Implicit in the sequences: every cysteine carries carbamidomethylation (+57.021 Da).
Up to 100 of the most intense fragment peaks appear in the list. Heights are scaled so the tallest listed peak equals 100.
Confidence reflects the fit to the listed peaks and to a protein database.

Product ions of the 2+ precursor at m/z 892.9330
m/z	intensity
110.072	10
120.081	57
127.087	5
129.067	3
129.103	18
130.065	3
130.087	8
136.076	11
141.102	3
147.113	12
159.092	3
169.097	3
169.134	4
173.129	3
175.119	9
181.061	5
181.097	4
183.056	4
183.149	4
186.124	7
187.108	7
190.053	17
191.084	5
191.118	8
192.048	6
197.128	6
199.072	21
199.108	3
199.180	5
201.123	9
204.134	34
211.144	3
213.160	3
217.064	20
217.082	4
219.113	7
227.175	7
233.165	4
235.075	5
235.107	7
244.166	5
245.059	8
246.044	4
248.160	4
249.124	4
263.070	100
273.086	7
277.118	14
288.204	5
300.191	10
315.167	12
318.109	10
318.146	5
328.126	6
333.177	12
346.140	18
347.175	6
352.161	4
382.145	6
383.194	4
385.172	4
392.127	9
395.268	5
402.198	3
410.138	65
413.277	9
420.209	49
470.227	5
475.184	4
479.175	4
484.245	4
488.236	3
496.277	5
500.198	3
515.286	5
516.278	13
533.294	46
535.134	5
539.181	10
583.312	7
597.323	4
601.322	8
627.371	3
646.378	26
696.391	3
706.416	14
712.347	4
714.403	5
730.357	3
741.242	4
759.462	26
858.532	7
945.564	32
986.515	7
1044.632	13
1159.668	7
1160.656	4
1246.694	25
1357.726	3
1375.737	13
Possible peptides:
1. M[Oxidation]DFESDVSVLILSEGK | high
PTMs: oxidation on M1
Intensity explained: 70%
Cleavages seen: 14 of 15
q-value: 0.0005
Neutral mass: 1783.851 Da
Ions assigned: imm(F) (120.081); y1-H2O (129.103); y1-NH3 (130.087); y1 (147.113); internal-LS-CO (173.129); y2-H2O (186.124); y2-NH3 (187.108); b2-CH4SO (199.072); internal-LI-CO (199.180); internal-LS (201.123); y2 (204.134); internal-VL (213.160); internal-ES (217.082); internal-LI (227.175); a2 (235.075); b2-H2O (245.059); internal-FE-CO (249.124); b2 (263.070); internal-FE (277.118); internal-SVL (300.191); y3-H2O (315.167); y3 (333.177); b3-CH4SO (346.140); a3 (382.145); b3-H2O (392.127); y4-H2O (402.198); b3 (410.138); internal-SVLI (413.277); y4 (420.209); b4-CH4SO (475.184); internal-DFES (479.175); y5-H2O (515.286); y5 (533.294); b4 (539.181); y6 (646.378); b6 (741.242); y7 (759.462); y8 (858.532); y9 (945.564); y10 (1044.632); y11 (1159.668); y12 (1246.694); y13-H2O (1357.726); y13 (1375.737)

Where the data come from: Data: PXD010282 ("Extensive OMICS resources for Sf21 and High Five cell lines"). Organisms in this study: Spodoptera frugiperda and Trichoplusia ni. The sample: strain: Sf21; material: cells; extract: tryptic peptides, high pH reversed-phase prefractionated; method: MaxQuant Andromeda peak list, HCD FTMS. Proteins were subjected to digestion with trypsin. Where isotope peaks gave a fragment's charge, it was converted to its singly charged m/z.